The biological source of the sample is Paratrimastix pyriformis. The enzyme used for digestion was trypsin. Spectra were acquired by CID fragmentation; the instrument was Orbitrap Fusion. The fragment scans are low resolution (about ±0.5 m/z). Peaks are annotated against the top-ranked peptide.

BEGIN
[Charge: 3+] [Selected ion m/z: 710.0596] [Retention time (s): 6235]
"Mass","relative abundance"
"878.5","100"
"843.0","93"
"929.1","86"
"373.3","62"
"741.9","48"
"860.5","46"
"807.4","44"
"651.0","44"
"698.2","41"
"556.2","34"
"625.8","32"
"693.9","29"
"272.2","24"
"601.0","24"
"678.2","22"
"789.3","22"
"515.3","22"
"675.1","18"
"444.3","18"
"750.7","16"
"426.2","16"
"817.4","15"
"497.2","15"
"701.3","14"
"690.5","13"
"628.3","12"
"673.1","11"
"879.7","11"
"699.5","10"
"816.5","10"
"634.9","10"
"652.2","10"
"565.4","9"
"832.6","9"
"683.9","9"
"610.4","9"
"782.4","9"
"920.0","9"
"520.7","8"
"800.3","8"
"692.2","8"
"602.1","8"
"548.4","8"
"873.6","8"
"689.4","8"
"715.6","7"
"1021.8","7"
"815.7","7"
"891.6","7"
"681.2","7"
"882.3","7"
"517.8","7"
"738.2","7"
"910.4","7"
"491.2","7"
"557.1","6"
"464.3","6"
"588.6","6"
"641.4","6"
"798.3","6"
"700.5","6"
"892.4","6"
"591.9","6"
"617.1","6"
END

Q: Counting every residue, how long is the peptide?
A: It contains 19 residues.

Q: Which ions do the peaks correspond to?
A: 272.2: y2, 373.3: y3, 444.3: y4, 515.3: y5, 628.3: y6, 699.5: y7, 634.9: y13(2+), 464.3: b2, 690.5: b4, 860.5: b6, 565.4: b9(2+), 601.0: b10(2+), 715.6: b12(2+), 807.4: b14(2+), 843.0: b15(2+), 878.5: b16(2+), 929.1: b17(2+), 426.2: y4-H2O, 610.4: y6-H2O, 591.9: b10-H2O(2+), 741.9: b13-H2O(2+), 920.0: b17-H2O(2+), 832.6: a6, 700.5: y7 M+1

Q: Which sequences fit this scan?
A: [TMT6plex]-YAPEVAPTAAQTALAATPR (high, 99%)